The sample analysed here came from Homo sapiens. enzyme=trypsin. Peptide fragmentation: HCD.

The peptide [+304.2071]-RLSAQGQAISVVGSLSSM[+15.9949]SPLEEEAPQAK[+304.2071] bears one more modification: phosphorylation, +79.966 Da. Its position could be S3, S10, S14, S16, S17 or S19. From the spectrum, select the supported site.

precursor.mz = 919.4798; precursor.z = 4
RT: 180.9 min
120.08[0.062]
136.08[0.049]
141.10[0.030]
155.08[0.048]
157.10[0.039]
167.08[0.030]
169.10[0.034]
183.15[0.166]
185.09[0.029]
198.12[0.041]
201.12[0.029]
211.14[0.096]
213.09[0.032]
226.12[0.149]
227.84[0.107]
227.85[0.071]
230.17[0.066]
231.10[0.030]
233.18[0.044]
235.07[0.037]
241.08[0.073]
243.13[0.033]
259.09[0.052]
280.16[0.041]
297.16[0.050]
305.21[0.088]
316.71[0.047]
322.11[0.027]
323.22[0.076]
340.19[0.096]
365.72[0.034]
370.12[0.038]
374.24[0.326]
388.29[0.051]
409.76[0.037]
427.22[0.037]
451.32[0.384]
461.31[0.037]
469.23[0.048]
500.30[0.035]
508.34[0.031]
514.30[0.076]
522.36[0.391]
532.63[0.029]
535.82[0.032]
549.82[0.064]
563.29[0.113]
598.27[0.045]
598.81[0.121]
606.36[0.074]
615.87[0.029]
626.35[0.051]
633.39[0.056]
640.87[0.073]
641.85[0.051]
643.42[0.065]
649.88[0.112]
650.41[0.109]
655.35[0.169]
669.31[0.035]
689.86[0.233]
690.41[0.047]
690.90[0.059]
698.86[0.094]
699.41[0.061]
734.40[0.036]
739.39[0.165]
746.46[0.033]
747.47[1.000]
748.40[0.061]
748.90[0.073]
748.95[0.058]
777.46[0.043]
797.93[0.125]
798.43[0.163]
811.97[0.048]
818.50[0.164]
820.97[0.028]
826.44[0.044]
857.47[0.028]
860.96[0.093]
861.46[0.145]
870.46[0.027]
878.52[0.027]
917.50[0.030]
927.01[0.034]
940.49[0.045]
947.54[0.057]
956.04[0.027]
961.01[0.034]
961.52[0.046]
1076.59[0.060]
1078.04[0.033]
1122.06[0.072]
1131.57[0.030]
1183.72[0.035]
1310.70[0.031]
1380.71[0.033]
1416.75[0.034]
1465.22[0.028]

Evidence: b7 2+ at 563.29, b8 2+ at 598.81 and b9 2+ at 655.35. Fits S3. Does not fit S10. What is seen for b8 2+ at 598.81, b9 2+ at 655.35 and b12 2+ at 797.93 fits S3 and does not fit S14. The ion evidence from b8 2+ at 598.81, b9 2+ at 655.35 and b12 2+ at 797.93 matches a modified S3 and not a modification on S16. The modified site is S3, giving [+304.2071]-RLS[+79.9663]AQGQAISVVGSLSSM[+15.9949]SPLEEEAPQAK[+304.2071].

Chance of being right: 99%
Labelled peaks: 141.10 [int(AP-CO)], 157.10 [int(VG)], 167.08 [int(SP-H2O)], 169.10 [int(AP)], 183.15 [int(PL-CO)], 185.09 [int(SP)], 198.12 [int(PQ-CO)], 201.12 [int(IS)], 211.14 [int(PL)], 226.12 [int(PQ)], 231.10 [int(EE-CO)], 235.07 [int(SM[+15.9949])], 241.08 [int(EE-H2O)], 243.13 [int(LE)], 259.09 [int(EE)], 297.16 [int(APQ)], 305.21 [cleaved tag], 322.11 [int(SSM[+15.9949])], 340.19 [int(PLE)], 365.72 [y4-NH3 2+], 374.24 [y4 2+], 409.76 [y5 2+], 427.22 [int(SPLE)], 451.32 [y1], 461.31 [b1], 469.23 [int(PLEE)], 514.30 [b7-H3PO4 2+], 522.36 [y2], 549.82 [b8-H3PO4 2+], 563.29 [b7 2+], 598.27 [int(PLEEE)], 598.81 [b8 2+], 606.36 [b9-H3PO4 2+], 633.39 [y3-NH3], 643.42 [b3-H3PO4], 649.88 [b10-H3PO4 2+], 650.41 [y3], 655.35 [b9 2+], 669.31 [int(PLEEEA)], 689.86 [b10-H2O 2+], 698.86 [b10 2+], 699.41 [b11-H3PO4 2+], 739.39 [b11-H2O 2+], 747.47 [y4], 748.40 [b11 2+], 748.90 [b11 2+ iso1], 748.95 [b12-H3PO4 2+], 777.46 [b13-H3PO4 2+], 797.93 [b12 2+], 798.43 [b12 2+ iso1], 818.50 [y5], 820.97 [b14-H3PO4 2+], 826.44 [b13 2+], 860.96 [b14-H2O 2+], 861.46 [b14-H2O 2+ iso1], 917.50 [b15-H2O 2+], 940.49 [b5], 947.54 [y6], 961.01 [b16-H2O 2+], 961.52 [b16-H2O 2+ iso1], 1076.59 [y7], 1078.04 [b18-H2O 2+], 1122.06 [b19-NH3 2+], 1131.57 [y19-NH3 2+]